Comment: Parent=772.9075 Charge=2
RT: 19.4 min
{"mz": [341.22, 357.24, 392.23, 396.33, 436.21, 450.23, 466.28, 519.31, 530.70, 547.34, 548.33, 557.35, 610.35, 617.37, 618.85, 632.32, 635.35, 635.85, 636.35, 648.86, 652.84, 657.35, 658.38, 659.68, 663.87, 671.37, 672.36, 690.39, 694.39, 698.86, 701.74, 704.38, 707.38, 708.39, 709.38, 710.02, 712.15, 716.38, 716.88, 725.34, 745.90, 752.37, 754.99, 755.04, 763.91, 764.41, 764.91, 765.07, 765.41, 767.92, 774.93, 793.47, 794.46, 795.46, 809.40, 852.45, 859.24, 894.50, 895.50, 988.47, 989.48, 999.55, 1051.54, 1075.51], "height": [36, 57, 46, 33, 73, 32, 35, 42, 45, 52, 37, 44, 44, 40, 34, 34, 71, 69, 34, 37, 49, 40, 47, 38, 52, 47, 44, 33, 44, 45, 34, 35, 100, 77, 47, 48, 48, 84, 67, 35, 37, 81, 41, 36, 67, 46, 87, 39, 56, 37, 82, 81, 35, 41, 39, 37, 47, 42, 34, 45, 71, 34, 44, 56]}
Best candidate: KIDLSHVTSKC[Carbamidomethyl]GSL
Reliability: confident, 99%
Precursor error: -1.5 ppm | Explained intensity: 20% | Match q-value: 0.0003 | Source protein: Microtubule-associated protein 2 (MAP2, P11137) | Location: 1698-1711 | Taxon: Homo sapiens | Termini: one end was not made by the enzyme
Peak labels:
ion	m/z
y4	436.21
y7	752.37
y9	988.47
y10	1075.51
b3	357.24
b5	557.35
b6	694.39
b7	793.47
b8	894.50
prec-H2O++	763.91
b7 iso1	794.46

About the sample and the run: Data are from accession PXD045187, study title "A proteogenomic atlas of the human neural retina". Origin (species): Homo sapiens. Sample details: material: neural retina; clinical group: healthy (no visual impairment). Protease for the digest: chymotrypsin. Instrument for these spectra: timsTOF Pro 2. The fragment scans are low resolution (about ±0.5 m/z).